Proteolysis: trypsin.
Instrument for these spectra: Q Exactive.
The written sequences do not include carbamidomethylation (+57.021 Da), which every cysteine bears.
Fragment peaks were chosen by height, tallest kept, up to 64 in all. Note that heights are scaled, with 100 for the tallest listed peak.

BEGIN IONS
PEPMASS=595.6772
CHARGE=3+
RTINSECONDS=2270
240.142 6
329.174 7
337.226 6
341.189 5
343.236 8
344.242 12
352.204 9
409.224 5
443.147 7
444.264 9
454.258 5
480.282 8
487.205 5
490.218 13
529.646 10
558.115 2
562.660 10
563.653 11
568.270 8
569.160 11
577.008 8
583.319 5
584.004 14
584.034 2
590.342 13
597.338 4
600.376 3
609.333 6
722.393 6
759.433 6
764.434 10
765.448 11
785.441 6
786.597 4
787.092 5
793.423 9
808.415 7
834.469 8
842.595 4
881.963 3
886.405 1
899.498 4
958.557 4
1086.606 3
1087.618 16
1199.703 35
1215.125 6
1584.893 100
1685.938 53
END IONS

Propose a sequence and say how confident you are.
VTGSLQLQATDLSKPVK
Certainty: 99%

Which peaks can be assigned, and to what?
343.236 -> y3, 444.264 -> y8++, 958.557 -> y9, 1086.606 -> y10, 1199.703 -> y11, 764.434 -> y14++, 1584.893 -> y15, 1685.938 -> y16, 834.469 -> y16-H2O++

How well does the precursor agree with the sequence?
The error is +3.0 ppm relative to the theoretical m/z of 595.6754.